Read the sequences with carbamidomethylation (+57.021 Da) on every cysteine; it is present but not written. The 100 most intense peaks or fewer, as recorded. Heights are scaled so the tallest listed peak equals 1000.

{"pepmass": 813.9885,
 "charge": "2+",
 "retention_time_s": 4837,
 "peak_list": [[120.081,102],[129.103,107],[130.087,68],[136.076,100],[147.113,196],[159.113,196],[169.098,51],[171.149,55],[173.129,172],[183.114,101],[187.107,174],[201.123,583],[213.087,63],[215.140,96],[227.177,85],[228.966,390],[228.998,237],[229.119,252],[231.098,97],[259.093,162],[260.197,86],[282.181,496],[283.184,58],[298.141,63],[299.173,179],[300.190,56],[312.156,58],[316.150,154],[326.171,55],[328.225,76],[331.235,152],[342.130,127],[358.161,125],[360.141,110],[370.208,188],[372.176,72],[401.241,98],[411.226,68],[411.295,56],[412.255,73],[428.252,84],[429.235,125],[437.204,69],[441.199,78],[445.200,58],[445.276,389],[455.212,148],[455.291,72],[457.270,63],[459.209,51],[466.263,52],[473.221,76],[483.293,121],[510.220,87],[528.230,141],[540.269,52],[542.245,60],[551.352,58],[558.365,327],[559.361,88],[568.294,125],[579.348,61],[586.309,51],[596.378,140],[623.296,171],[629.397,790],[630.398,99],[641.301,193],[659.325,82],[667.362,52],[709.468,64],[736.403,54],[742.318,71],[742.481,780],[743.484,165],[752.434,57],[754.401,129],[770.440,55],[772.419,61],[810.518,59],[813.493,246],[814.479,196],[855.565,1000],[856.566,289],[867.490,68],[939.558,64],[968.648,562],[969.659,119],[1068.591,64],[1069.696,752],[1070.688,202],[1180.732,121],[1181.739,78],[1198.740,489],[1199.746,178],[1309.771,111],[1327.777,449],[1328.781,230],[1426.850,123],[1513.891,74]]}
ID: LSVEETILLALNALK
How sure: 0.99
Also possible: nothing close
Theoretical neutral mass: 1625.9604 Da
Error: +1.3 ppm
Bonds covered: 14 of 14
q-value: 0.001
Observed mass: 1625.962 Da
Cleavage: one end was not made by the enzyme
Peak assignments: [(129.10, "y1-H2O"), (130.09, "y1-NH3"), (147.11, "y1"), (159.11, "int. SV-CO"), (169.10, "int. SV-H2O"), (173.13, "a2"), (183.11, "b2-H2O"), (187.11, "int. SV"), (201.12, "b2"), (213.09, "int. ET-H2O"), (215.14, "int. TI"), (227.18, "int. IL"), (229.12, "int. VE"), (231.10, "int. ET"), (259.09, "int. EE"), (260.20, "y2"), (282.18, "b3-H2O"), (283.18, "b3-H2O 13C"), (298.14, "int. SVE-H2O"), (299.17, "int. ALN"), (300.19, "b3"), (316.15, "int. SVE"), (328.23, "int. TIL"), (331.24, "y3"), (342.13, "int. EET-H2O"), (358.16, "int. VEE"), (360.14, "int. EET"), (370.21, "int. ALNA"), (401.24, "a4"), (411.23, "b4-H2O"), (411.30, "int. ILLA"), (412.26, "int. LALN"), (428.25, "y4-NH3"), (429.24, "b4"), (445.28, "y4"), (459.21, "int. VEET"), (473.22, "int. EETI"), (540.27, "b5-H2O"), (558.37, "y5"), (629.40, "y6"), (630.40, "y6 13C"), (659.33, "b6"), (742.48, "y7"), (743.48, "y7 13C"), (754.40, "b7-H2O"), (855.57, "y8"), (856.57, "y8 13C"), (867.49, "b8-H2O"), (968.65, "y9"), (969.66, "y9 13C"), (1069.70, "y10"), (1180.73, "y11-H2O"), (1181.74, "y11-H2O 13C"), (1198.74, "y11"), (1199.75, "y11 13C"), (1309.77, "y12-H2O"), (1327.78, "y12"), (1328.78, "y12 13C"), (1426.85, "y13"), (1513.89, "y14")]

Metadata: Recorded for this sample: organism: Metallosphaera javensis; material: whole cells; treatment: none (host monoculture). Proteolytic enzyme: trypsin. How were the spectra acquired? On Orbitrap Exploris 480, using HCD.